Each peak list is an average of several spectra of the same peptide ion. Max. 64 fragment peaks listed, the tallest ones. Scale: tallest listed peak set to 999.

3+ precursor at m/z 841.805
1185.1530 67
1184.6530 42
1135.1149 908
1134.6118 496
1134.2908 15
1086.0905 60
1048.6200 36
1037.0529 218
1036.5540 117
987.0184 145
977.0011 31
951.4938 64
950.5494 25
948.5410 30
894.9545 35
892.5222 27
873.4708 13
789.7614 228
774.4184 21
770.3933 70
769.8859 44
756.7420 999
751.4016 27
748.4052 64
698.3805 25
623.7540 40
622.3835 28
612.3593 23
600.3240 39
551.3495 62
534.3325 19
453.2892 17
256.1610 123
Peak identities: 256.1610 (b3), 551.3495 (b6), 622.3835 (b7), 756.7420 (y20^3), 769.8859 (y13^2), 770.3933 (y13^2 13C), 774.4184 (y6), 789.7614 (y21^3), 873.4708 (y7), 894.9545 (y15^2), 951.4938 (y16^2), 987.0184 (y17^2), 1036.5540 (y18^2), 1037.0529 (y18^2 13C), 1086.0905 (y19^2), 1134.6118 (y20^2), 1135.1149 (y20^2 13C)
Matches:
  GVVPVVALLHPNEPEVVYFFLGK - high
Chemical formula: C123H187N27O30
Theoretical neutral mass: 2522.3937 Da
Explained intensity: 87%
Cleavages seen: 10 of 22

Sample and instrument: Sample from Zea mays. Fragmentation method: CID.